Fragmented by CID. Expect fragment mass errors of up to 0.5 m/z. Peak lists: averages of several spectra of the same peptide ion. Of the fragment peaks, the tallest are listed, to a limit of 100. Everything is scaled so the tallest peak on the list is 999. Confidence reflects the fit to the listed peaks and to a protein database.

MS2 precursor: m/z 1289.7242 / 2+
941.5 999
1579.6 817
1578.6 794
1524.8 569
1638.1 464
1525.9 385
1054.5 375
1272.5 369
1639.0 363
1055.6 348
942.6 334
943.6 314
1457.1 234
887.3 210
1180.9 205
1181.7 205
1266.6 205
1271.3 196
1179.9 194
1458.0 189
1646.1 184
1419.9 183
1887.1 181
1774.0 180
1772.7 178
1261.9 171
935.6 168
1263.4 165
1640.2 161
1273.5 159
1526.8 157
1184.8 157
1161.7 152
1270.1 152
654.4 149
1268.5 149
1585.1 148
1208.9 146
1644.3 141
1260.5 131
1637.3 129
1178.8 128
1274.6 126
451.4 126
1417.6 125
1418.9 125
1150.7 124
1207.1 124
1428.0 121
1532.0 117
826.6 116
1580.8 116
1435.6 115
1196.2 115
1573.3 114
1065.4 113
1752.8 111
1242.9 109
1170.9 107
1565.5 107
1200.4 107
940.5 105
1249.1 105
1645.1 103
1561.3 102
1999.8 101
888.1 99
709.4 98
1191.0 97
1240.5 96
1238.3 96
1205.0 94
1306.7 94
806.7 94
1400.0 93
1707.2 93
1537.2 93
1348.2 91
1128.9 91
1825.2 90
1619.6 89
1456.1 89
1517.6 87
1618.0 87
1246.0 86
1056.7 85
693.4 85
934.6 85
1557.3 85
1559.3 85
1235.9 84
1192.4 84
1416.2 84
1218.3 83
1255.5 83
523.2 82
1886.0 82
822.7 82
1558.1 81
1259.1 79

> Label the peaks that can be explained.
{"y1+ +K[iTRAQ8plex]": 451.4, "y3+ +LE": 693.4, "y5+ +EL": 935.6, "y7+ +LI": 1161.7, "y9+ +HE": 1428.0, "y10+ +P": 1524.8, "y11+ +L": 1638.1, "y12+ +D": 1752.8, "b2+ +[iTRAQ8plex]-AF": 523.2, "b3+ +M": 654.4, "b6+ +TAD": 941.5, "b7+ +L": 1054.5, "b10+ +PHE": 1417.6, "b13+ +LIE": 1772.7, "b14+ +L": 1886.0, "b6+ isotope": 942.6, "y10+ isotope": 1525.9, "y11+ isotope": 1639.0}

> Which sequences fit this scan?
[iTRAQ8plex]-AFMTADLPHELIELLEK[iTRAQ8plex]
Posterior probability: 99%

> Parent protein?
Clathrin heavy chain 1 (CHC1, Q0WNJ6), residues 1008 to 1024 (other genes whose proteins hold it: 1).

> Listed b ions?
b2, b3, b6, b7, b10, b13 and b14.

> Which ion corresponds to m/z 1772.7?
mz=1772.7; ion=b13+; description=the first 13 residues (AFMTADLPHELIE), charge 1+

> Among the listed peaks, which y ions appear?
y1, y3, y5, y7, y9, y10, y11 and y12.